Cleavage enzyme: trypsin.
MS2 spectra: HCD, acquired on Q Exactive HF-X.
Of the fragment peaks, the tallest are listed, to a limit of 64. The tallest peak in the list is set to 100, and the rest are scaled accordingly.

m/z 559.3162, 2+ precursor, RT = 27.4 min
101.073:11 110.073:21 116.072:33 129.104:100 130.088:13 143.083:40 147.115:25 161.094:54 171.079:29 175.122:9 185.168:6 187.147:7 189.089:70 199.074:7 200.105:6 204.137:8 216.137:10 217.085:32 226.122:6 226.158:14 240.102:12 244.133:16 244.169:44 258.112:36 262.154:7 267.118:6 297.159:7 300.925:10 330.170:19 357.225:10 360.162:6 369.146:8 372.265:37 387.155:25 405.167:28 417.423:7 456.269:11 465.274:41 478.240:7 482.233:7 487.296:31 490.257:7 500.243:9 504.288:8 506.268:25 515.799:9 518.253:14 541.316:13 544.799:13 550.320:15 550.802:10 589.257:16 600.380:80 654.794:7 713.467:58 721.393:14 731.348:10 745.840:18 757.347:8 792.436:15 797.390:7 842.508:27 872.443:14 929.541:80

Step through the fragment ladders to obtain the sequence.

The precursor sits at m/z 559.3162 with charge 2+, so the neutral mass is 1116.618 Da.

y series | from C-terminus | start H2O + H+ (19.018):
y1 147.115: +128.097 = K
y2 244.169: +97.054 = P
y3 372.265: +128.096 = K
y4 487.296: +115.031 = D
y5 600.380: +113.084 = L/I
y6 713.467: +113.087 = L/I
y7 842.508: +129.041 = E
y8 929.541: +87.033 = S
What is left from the last y ion to MH+: 188.08 = a mass that would fit S + T

b ladder as read from the N-terminus, with a proton (1.007) as the base:
b2 189.089: +188.082 = a mass that would fit G + M, or S + T
b4 405.167: +216.078 = a mass that would fit C + L/I, or D + T, or E + S
b5 518.253: +113.086 = L/I

The steps fix (188.082 Da)SELLDKPK, where a mass stands for residues that they leave open. L is written for L/I.

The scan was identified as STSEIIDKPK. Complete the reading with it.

ST weighs 188.080, for the gap of 188.082.
Whole peptide: calculated 1116.603 Da, measured 1116.618.

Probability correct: 99%
Assignments: 129.104 (y1-18), 130.088 (y1-17), 147.115 (y1), 161.094 (a2), 171.079 (b2-18), 189.089 (b2), 199.074 (internal SE-18), 216.137 (internal DK-28), 217.085 (internal SE), 226.158 (y2-18), 244.133 (internal DK), 244.169 (y2), 258.112 (b3-18), 330.170 (internal SEI), 372.265 (y3), 387.155 (b4-18), 405.167 (b4), 456.269 (y8-18(2+)), 465.274 (y8(2+)), 487.296 (y4), 490.257 (a5), 500.243 (b5-18), 515.799 (y9(2+)), 518.253 (b5), 550.802 (precursor-17(2+)), 600.380 (y5), 713.467 (y6), 842.508 (y7), 929.541 (y8)